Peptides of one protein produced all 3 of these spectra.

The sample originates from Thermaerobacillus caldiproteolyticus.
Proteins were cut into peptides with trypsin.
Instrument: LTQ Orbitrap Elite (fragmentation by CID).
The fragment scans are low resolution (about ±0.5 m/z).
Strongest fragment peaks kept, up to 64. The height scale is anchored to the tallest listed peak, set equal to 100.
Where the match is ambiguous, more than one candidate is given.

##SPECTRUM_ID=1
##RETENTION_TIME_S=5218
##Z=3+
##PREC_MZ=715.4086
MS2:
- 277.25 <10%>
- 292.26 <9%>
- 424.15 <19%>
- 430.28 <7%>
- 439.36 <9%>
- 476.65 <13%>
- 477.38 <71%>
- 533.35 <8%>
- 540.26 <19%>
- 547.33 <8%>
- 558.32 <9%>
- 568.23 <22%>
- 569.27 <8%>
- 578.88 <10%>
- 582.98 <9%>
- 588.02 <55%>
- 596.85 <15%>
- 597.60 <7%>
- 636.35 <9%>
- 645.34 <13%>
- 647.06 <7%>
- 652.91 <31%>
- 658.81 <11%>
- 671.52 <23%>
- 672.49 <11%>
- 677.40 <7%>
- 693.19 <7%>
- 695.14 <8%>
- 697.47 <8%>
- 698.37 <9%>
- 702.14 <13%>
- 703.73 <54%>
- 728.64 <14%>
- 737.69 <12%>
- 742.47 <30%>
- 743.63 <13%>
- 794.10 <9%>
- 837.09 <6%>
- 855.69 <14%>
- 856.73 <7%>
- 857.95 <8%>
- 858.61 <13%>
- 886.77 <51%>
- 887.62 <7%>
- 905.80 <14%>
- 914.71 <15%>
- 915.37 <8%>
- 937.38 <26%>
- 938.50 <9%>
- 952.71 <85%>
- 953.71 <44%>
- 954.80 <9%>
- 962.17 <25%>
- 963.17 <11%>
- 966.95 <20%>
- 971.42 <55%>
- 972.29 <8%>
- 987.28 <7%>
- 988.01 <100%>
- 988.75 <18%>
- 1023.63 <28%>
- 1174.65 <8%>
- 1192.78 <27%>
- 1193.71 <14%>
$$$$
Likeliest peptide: VATTGQTHGPELPLAIQLLGK
Conf.: secure
Peak assignments: {"y10++": 533.35, "b11++ or b6-H2O": 540.26, "b6 or y5": 558.32, "b12-H2O++": 588.02, "b12++": 596.85, "b13-H2O++": 636.35, "b13++": 645.34, "y6": 671.52, "y6 isotope": 672.49, "b14++": 702.14, "b15-H2O++": 728.64, "b15++": 737.69, "y7": 742.47, "b16++ or y15++": 794.10, "y8": 855.69, "y8 isotope": 856.73, "y17++": 886.77, "b18-H2O++": 905.80, "b18++": 914.71, "y18++": 937.38, "y9": 952.71, "y9 isotope": 953.71, "b19-H2O++": 962.17, "b19++": 971.42, "y19++": 988.01, "b12-H2O": 1174.65, "b12": 1192.78, "b12 isotope": 1193.71}

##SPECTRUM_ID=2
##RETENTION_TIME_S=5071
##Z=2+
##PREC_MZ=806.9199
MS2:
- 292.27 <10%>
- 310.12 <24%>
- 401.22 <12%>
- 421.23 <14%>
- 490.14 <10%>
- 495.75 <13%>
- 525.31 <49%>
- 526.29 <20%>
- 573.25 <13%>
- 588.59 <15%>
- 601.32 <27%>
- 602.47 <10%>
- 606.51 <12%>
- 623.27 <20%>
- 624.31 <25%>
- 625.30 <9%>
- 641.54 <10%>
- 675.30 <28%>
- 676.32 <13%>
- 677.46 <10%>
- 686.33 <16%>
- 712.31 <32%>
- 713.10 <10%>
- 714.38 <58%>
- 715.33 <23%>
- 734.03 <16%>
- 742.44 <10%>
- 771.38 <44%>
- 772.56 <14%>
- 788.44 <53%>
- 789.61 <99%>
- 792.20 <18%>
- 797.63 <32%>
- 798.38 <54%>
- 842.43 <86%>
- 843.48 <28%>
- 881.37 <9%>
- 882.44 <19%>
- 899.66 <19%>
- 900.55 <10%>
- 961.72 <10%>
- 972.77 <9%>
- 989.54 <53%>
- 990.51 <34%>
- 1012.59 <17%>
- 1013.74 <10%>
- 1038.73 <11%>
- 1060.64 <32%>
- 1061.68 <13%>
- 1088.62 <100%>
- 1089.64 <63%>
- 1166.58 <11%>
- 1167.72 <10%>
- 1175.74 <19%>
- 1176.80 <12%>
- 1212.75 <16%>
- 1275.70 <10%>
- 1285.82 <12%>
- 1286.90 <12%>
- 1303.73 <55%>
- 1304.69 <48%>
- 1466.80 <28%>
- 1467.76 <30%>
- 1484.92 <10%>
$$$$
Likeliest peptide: RDESIIQFVSQYK
Conf.: secure
Peak assignments: {"y2-H2O": 292.27, "y2": 310.12, "b3": 401.22, "y3-NH3": 421.23, "y4": 525.31, "y4 isotope": 526.29, "a5": 573.25, "b5": 601.32, "b5 isotope": 602.47, "y5": 624.31, "y5 isotope": 625.30, "b6": 714.38, "b6 isotope": 715.33, "b12++": 734.03, "y6": 771.38, "y6 isotope": 772.56, "p-H2O++": 797.63, "b7": 842.43, "b7 isotope": 843.48, "y7-NH3": 882.44, "b8": 989.54, "b8 isotope": 990.51, "y8": 1012.59, "y8 isotope": 1013.74, "b9": 1088.62, "b9 isotope": 1089.64, "b10": 1175.74, "b10 isotope": 1176.80, "y10": 1212.75, "a11": 1275.70, "b11": 1303.73, "b11 isotope": 1304.69, "b12": 1466.80, "b12 isotope": 1467.76}

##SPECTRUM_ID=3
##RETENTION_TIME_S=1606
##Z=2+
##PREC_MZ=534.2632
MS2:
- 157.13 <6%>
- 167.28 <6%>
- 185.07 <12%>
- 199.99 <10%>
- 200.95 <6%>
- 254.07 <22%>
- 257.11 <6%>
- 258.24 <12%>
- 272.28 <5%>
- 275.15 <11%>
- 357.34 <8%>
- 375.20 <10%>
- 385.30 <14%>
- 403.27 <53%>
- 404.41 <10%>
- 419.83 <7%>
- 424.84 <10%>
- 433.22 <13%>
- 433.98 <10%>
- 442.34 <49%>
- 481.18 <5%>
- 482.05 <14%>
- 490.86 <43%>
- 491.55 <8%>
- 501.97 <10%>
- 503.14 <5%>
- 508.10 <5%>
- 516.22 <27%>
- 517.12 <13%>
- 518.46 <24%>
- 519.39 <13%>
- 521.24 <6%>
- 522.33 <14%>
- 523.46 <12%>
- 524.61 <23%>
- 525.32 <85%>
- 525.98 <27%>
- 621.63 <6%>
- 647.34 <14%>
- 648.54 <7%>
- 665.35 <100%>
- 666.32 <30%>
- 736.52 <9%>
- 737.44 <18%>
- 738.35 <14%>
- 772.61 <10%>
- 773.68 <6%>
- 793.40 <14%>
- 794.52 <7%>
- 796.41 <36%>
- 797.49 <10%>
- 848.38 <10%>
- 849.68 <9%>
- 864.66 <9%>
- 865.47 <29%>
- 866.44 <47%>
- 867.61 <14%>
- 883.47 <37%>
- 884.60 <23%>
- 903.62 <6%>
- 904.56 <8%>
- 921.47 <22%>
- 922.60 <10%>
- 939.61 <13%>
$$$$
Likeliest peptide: SPSMFDKQK
Conf.: secure
Peak assignments: {"a2": 157.13, "b2": 185.07, "b3-H2O": 254.07, "y2-H2O": 257.11, "b3": 272.28, "y2": 275.15, "a4": 375.20, "y3-H2O": 385.30, "y3": 403.27, "y3 isotope": 404.41, "y7++": 442.34, "y8++": 490.86, "y4": 518.46, "p-H2O++": 525.32, "y5-H2O or b6-H2O": 647.34, "y5": 665.35, "y5 isotope": 666.32, "b7": 793.40, "b7 isotope": 794.52, "y6": 796.41, "y6 isotope": 797.49, "y7-H2O": 865.47, "y7-NH3": 866.44, "y7-NH3 isotope": 867.61, "y7": 883.47, "y7 isotope": 884.60, "b8-NH3": 904.56, "b8": 921.47, "b8 isotope": 922.60}

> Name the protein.
Glutamate--tRNA ligase (gltX, A0A7V9Z9Y7).

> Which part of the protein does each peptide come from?
RDESIIQFVSQYK (257-269), SPSMFDKQK (313-321), VATTGQTHGPELPLAIQLLGK (454-474).

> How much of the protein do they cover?
Coverage by residue: 43 of 486 (9%).